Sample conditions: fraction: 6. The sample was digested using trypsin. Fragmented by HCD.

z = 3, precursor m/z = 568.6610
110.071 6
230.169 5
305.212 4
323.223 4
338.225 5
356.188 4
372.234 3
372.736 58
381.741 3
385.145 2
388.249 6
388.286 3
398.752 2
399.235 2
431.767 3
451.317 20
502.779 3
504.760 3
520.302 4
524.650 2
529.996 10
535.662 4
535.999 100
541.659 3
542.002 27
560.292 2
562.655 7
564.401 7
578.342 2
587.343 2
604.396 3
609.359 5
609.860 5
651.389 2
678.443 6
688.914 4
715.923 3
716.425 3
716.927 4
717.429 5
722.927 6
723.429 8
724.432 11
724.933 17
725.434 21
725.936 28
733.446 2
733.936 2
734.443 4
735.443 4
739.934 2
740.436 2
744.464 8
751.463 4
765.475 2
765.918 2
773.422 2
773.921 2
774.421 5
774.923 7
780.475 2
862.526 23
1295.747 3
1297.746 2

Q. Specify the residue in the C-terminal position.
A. Lysine, K.

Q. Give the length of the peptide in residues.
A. 9 residues long.

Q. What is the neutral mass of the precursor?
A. 1702.961 Da = 3 × (m/z − 1.00728).

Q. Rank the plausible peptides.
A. [TMTpro]-RTLS[Phospho]PSNLK[TMTpro], probability 0.99

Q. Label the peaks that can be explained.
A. cleaved tag (305.212), b3++ (338.225), b4-H3PO4++ (372.736), y5++ (431.767), y1 (451.317), b6-H2O++ (504.760), prec-H3PO4+++ (535.999), prec-H2O+++ (562.655), y2 (564.401), b8-H3PO4++ (578.342), y3 (678.443), b4-H3PO4 (744.464), y4 (765.475), y5 (862.526)

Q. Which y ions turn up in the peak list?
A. y1, y2, y3, y4 and y5.

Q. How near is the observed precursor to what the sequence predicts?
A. m/z calculated: 568.6615. Resulting error: -1.0 ppm.

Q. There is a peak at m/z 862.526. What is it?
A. m/z 862.526 corresponds to y5, i.e. the last 5 residues (PSNLK), charge 1+.